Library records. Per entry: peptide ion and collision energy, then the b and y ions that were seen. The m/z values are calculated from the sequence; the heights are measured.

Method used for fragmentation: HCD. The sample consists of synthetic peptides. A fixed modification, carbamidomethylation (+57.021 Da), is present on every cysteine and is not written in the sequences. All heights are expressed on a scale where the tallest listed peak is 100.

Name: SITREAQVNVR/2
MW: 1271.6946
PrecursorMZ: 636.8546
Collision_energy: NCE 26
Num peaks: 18
175.119 100 y1+
201.123 21 b2+
274.187 13 y2+
388.230 19 y3+
458.272 23 b4+
486.273 15 y8++
487.299 13 y4+
500.265 28 b9++
536.797 16 y9++
549.799 29 b10++
587.315 19 b5+
658.352 11 b6+
686.394 51 y6+
786.410 14 b7+
815.437 47 y7+
885.479 25 b8+
999.522 40 b9+
1098.590 58 b10+

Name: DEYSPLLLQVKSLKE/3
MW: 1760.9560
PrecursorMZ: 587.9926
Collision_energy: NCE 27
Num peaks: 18
148.060 5 y1+
245.077 52 b2+
276.155 6 y2+
408.140 13 b3+
472.792 3 y8++
476.271 4 y4+
495.172 7 b4+
529.334 4 y9++
585.876 5 y10++
604.366 7 y5+
634.403 100 y11++
677.919 69 y12++
703.435 3 y6+
759.451 80 y13++
831.493 7 y7+
944.578 9 y8+
1057.662 4 y9+
1170.746 1 y10+

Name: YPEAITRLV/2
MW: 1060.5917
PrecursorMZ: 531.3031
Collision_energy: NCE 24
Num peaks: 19
118.086 2 y1+
231.170 2 y2+
261.123 14 b2+
387.271 3 y3+
390.166 10 b3+
401.245 2 y7++
416.222 4 b7++
449.771 100 y8++
461.203 8 b4+
472.764 11 b8++
488.319 12 y4+
574.287 5 b5+
601.403 17 y5+
672.440 20 y6+
675.335 1 b6+
801.483 34 y7+
831.436 2 b7+
898.536 9 y8+
944.520 2 b8+

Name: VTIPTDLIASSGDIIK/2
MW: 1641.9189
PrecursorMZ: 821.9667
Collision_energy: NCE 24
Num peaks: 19
147.113 2 y1+
201.123 8 b2+
260.197 2 y2+
314.207 1 b3+
512.308 1 b5+
545.329 2 y5+
627.335 1 b6+
632.361 4 y6+
665.367 100 y13++
719.393 9 y7+
721.909 27 y14++
740.419 2 b7+
790.430 20 y8+
903.515 12 y9+
1016.599 5 y10+
1131.626 4 y11+
1232.673 4 y12+
1329.726 59 y13+
1442.810 3 y14+

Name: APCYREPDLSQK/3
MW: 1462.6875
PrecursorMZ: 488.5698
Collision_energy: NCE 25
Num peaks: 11
147.113 6 y1+
169.097 12 b2+
329.128 3 b3+
389.171 3 b6++
475.287 12 y4+
486.759 6 y8++
495.211 6 b8++
568.291 26 y9++
648.306 100 y10++
687.367 6 y6+
696.832 50 y11++

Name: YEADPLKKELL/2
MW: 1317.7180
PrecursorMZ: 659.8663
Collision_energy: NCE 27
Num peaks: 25
132.102 7 y1+
245.186 19 y2+
293.113 100 b2+
364.150 18 b3+
374.229 2 y3+
420.781 27 y7++
478.295 7 y8++
479.177 57 b4+
502.324 14 y4+
513.813 52 y9++
537.777 19 b9++
576.230 2 b5+
578.335 19 y10++
594.319 84 b10++
630.419 11 y5+
689.314 8 b6+
743.503 3 y6+
817.409 5 b7+
840.555 92 y7+
945.504 9 b8+
955.582 15 y8+
1026.619 38 y9+
1074.547 19 b9+
1155.662 5 y10+
1187.631 3 b10+

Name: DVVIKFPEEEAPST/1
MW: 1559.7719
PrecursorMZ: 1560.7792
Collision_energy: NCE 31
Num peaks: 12
215.103 27 b2+
304.150 11 y3+
314.171 100 b3+
375.187 4 y4+
427.255 36 b4+
555.350 5 b5+
702.419 47 b6+
859.368 26 y8+
1006.436 10 y9+
1134.531 6 y10+
1186.599 4 b10+
1257.636 4 b11+

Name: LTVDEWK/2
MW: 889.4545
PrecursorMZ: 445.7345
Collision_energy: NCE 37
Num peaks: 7
147.113 63 y1+
215.139 24 b2+
333.192 100 y2+
462.235 18 y3+
577.262 71 y4+
676.330 27 y5+
777.378 16 y6+

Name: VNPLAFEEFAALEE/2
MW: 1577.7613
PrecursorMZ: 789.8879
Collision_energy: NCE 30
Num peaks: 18
148.060 67 y1+
214.119 100 b2+
277.103 82 y2+
311.171 30 b3+
390.187 36 y3+
424.255 33 b4+
461.224 15 y4+
495.293 48 b5+
532.261 24 y5+
642.361 42 b6+
679.330 12 y6+
771.404 18 b7+
808.372 15 y7+
900.446 45 b8+
937.415 9 y8+
1047.515 27 b9+
1118.552 33 b10+
1189.589 30 b11+

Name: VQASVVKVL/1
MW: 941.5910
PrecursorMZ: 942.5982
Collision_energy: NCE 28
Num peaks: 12
228.134 16 b2+
299.171 13 b3+
359.265 21 y3+
386.203 16 b4+
458.334 16 y4+
485.272 39 b5+
557.402 4 y5+
584.340 27 b6+
644.434 5 y6+
712.435 19 b7+
715.471 6 y7+
811.504 100 b8+

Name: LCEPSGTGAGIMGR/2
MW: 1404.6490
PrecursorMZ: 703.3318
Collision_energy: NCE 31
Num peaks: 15
175.119 3 y1+
232.140 4 y2+
274.122 29 b2+
363.181 6 y3+
403.165 12 b3+
502.253 20 y11++
533.286 8 y5+
604.324 3 y6+
661.345 14 y7+
762.393 5 y8+
819.414 11 y9+
906.446 12 y10+
1003.499 100 y11+
1132.542 27 y12+
1292.572 2 y13+

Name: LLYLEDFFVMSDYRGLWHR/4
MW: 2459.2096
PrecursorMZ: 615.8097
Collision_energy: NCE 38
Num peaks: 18
175.119 36 y1+
227.175 21 b2+
312.178 5 y2+
390.239 13 b3+
494.267 100 y7++
498.257 6 y3+
551.781 8 y8++
595.297 31 y9++
660.817 81 y10++
668.363 12 y5+
710.351 73 y11++
747.392 7 b6+
783.885 32 y12++
857.420 15 y13++
914.933 16 y14++
979.454 24 y15++
987.527 4 y7+
1035.996 4 y16++

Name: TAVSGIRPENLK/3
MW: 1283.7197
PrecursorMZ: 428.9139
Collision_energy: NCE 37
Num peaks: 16
147.113 84 y1+
173.092 100 b2+
260.197 22 y2+
343.203 36 b7++
374.240 14 y3+
463.775 10 y8++
503.282 5 y4+
507.291 45 y9++
556.825 24 y10++
592.343 6 y11++
600.335 35 y5+
756.436 15 y6+
782.452 6 b8+
869.520 3 y7+
926.542 34 y8+
1013.574 86 y9+

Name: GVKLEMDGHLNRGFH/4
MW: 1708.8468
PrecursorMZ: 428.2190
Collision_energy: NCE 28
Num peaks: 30
156.077 100 y1+
157.097 17 b2+
264.163 3 b5++
285.192 5 b3+
294.156 26 y7+++
303.145 3 y2+
313.163 68 y8+++
315.659 5 y5++
351.506 8 y9+++
360.167 3 y3+
372.201 42 y6++
395.186 12 y10+++
398.276 12 b4+
440.730 28 y7++
469.241 66 y8++
475.895 11 y12+++
484.237 3 b9++
516.268 3 y4+
518.593 78 y13+++
518.933 65 b14+++
526.755 63 y9++
527.319 25 b5+
551.616 3 y14+++
592.275 60 y10++
630.311 14 y5+
656.796 48 y11++
658.359 3 b6+
713.338 22 y12++
743.395 17 y6+
773.386 5 b7+